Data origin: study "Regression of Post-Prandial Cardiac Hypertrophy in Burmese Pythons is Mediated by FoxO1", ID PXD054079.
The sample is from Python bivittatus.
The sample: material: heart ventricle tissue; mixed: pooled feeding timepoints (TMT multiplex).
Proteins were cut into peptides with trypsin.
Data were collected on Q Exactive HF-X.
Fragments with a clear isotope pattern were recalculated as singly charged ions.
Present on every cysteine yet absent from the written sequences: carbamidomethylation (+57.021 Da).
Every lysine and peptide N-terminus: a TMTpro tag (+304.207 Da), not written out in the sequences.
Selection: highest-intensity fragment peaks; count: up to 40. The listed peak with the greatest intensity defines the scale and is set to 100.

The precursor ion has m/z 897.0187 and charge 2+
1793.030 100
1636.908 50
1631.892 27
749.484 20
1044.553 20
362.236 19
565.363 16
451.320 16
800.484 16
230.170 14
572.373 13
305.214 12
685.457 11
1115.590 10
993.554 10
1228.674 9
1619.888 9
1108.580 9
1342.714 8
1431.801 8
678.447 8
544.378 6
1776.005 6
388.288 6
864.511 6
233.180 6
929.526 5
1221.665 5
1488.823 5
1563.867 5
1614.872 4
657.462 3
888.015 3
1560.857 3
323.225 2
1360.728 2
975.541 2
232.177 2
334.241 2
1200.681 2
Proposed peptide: GPLLDEDALNK - very strong
PTMs: only the fixed ones
Precursor mass error: +0.0 ppm
Cleavages seen: 9 of 10
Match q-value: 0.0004
Observed mass: 1792.023 Da
Residues the ladder does not order: P2-L3
Peak identities: 305.21 [whole tag], 334.24 [a1], 362.24 [b1], 451.32 [y1], 544.38 [a3], 565.36 [y2], 572.37 [b3], 657.46 [a4], 678.45 [y3], 685.46 [b4], 749.48 [y4], 800.48 [b5], 864.51 [y5], 888.02 [precursor-H2O++], 929.53 [b6], 975.54 [y6-H2O], 993.55 [y6], 1044.55 [b7], 1108.58 [y7], 1115.59 [b8], 1200.68 [a9], 1221.67 [y8], 1228.67 [b9], 1342.71 [b10], 1431.80 [y10], 1793.03 [precursor]